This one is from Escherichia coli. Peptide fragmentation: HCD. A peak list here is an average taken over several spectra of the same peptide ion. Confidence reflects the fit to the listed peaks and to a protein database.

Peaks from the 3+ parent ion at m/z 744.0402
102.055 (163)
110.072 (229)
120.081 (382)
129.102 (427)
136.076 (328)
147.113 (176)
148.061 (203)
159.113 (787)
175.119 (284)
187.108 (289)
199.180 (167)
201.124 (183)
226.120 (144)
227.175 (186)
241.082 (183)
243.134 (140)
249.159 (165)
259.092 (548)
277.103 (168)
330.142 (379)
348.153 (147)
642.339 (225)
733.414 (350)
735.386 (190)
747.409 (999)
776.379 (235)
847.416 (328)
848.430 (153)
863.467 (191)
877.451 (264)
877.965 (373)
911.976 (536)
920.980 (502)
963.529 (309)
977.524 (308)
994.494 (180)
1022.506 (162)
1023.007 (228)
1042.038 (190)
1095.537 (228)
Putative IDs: {"SVGDEVITDKAEVLM[+15.9949]FYAAR": "60%", "TGLSKMGFSVDWFTQGRQGK": "5%"}
What each peak is (top candidate):
102.055 (163) = E immonium
110.072 (229) = unassigned
120.081 (382) = F immonium
129.102 (427) = unassigned
136.076 (328) = Y immonium
147.113 (176) = unassigned
148.061 (203) = unassigned
159.113 (787) = a2
175.119 (284) = y1
187.108 (289) = b2
199.180 (167) = unassigned
201.124 (183) = unassigned
226.120 (144) = b3-H2O
227.175 (186) = unassigned
241.082 (183) = unassigned
243.134 (140) = unassigned
249.159 (165) = unassigned
259.092 (548) = unassigned
277.103 (168) = unassigned
330.142 (379) = unassigned
348.153 (147) = unassigned
642.339 (225) = unassigned
733.414 (350) = unassigned
735.386 (190) = unassigned
747.409 (999) = unassigned
776.379 (235) = unassigned
847.416 (328) = unassigned
848.430 (153) = unassigned
863.467 (191) = y15-NH3²⁺
877.451 (264) = unassigned
877.965 (373) = unassigned
911.976 (536) = unassigned
920.980 (502) = unassigned
963.529 (309) = unassigned
977.524 (308) = unassigned
994.494 (180) = unassigned
1022.506 (162) = y18²⁺
1023.007 (228) = y18²⁺ M+1
1042.038 (190) = unassigned
1095.537 (228) = unassigned